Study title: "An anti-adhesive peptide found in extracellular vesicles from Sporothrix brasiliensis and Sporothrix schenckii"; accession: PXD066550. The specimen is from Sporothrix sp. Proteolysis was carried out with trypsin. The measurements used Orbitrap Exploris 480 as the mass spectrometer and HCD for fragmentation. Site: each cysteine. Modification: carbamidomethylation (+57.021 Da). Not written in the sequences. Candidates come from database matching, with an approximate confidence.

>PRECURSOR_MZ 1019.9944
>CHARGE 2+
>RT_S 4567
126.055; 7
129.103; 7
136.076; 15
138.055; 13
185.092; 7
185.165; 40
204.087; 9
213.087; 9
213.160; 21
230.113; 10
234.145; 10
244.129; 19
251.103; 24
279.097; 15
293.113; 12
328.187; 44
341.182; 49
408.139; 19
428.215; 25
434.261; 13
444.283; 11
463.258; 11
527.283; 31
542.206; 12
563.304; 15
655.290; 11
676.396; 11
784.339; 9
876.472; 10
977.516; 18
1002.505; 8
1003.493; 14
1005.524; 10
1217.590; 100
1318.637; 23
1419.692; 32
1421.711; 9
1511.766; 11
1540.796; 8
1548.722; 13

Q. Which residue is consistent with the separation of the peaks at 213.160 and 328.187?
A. Difference 115.027, in line with aspartate (D) (residue mass 115.027).

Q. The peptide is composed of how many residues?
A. A total of 18 residues.

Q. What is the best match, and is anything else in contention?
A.
1. LVDYETTPDEAEIESLSK 99%

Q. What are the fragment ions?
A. {"y_2 +SK": 234.15, "y_4 +SL": 434.26, "y_5 +E": 563.30, "y_8 +AEI": 876.47, "y_11 +PDE": 1217.59, "y_12 +T": 1318.64, "y_13 +T": 1419.69, "y_14 +E": 1548.72, "b_2 +LV": 213.16, "b_3 +D": 328.19, "y_1-H2O": 129.10, "a_2": 185.17, "PD-CO internal": 185.09, "PD internal": 213.09, "DY-CO internal": 251.10, "DY internal": 279.10, "YE internal": 293.11, "DYE internal": 408.14, "PDEAE internal": 542.21, "PDEAEI internal": 655.29, "immonium Y": 136.08}

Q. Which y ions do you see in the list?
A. y2, y4, y5, y8, y11, y12, y13 and y14.